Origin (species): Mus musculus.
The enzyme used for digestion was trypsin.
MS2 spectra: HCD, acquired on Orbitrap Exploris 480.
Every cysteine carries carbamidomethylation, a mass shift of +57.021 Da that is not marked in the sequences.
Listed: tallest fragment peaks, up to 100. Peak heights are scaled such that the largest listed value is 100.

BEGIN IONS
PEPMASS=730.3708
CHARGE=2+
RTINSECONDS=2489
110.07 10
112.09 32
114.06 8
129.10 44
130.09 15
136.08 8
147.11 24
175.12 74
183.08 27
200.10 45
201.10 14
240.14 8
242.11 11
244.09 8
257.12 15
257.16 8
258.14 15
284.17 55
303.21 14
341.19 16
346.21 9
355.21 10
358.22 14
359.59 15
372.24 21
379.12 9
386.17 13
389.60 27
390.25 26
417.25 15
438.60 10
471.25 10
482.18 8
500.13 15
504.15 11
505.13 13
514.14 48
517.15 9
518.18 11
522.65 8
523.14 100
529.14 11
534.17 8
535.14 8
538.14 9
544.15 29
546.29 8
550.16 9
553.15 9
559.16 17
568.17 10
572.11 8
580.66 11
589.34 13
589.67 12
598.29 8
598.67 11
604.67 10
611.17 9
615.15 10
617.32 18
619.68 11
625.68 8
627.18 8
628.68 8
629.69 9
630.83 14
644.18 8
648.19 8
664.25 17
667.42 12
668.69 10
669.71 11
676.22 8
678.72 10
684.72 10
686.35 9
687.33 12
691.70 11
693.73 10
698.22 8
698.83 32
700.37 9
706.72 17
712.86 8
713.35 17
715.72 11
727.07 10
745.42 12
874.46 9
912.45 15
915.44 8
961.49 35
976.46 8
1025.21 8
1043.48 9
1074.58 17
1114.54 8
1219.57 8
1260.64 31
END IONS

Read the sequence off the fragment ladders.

The precursor ion at m/z 730.3708 carries charge 2+, so its neutral mass is 1458.727 Da.

Starting from water plus a proton (19.018), the y series reads from the C-terminus:
y1 147.11: +128.09 = K
y3 346.21: +199.10 = perhaps A + Q (order unknown)
y4 417.25: +71.04 = A
y5 546.29: +129.04 = E
y6 617.32: +71.03 = A
y7 745.42: +128.10 = K
y8 874.46: +129.04 = E
y9 961.49: +87.03 = S
y10 1074.58: +113.09 = L/I
y(n) 1260.64: +186.06 = perhaps W, or A + D, or E + G (order unknown)
Delta (MH+ - last y): 199.09 = perhaps A + Q (order unknown)

b series, reading in from the N-terminus, initial value a proton (1.007):
b2 200.10: +199.09 = perhaps A + Q (order unknown)
b3 257.12: +57.02 = G
b4 386.17: +129.05 = E
b(n) 1114.54: +728.37 = a gap (residues unknown)
Final b -> MH+ less water: 327.18 = a gap (residues unknown)

That gives (199.09 Da)GELSEKAEA(199.10 Da)K; these steps do not settle the rest. L = Leu or Ile.

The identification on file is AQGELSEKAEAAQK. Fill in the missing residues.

- AQ: calculated 199.096, observed 199.09
- AQ: calculated 199.096, observed 199.10
Peptide mass: 1458.731 Da (calculated).

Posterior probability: 99%
Ions assigned:
| m/z | ion |
|---|---|
| 200.10 | b2 |
| 129.10 | y1-H2O |
| 961.49 | y9 |
| 1260.64 | y12 |
| 183.08 | b2-NH3 |
| 147.11 | y1 |
| 617.32 | y6 |
| 1074.58 | y10 |
| 417.25 | y4 |
| 257.12 | b3 |
| 130.09 | y1-NH3 |
| 258.14 | y2-NH3 |
| 630.83 | y12^2 |
| 386.17 | b4 |
| 745.42 | y7 |
| 874.46 | y8 |
| 686.35 | y13-NH3^2 |
| 346.21 | y3 |
| 546.29 | y5 |
| 1114.54 | b11 |
| 257.16 | y2-H2O |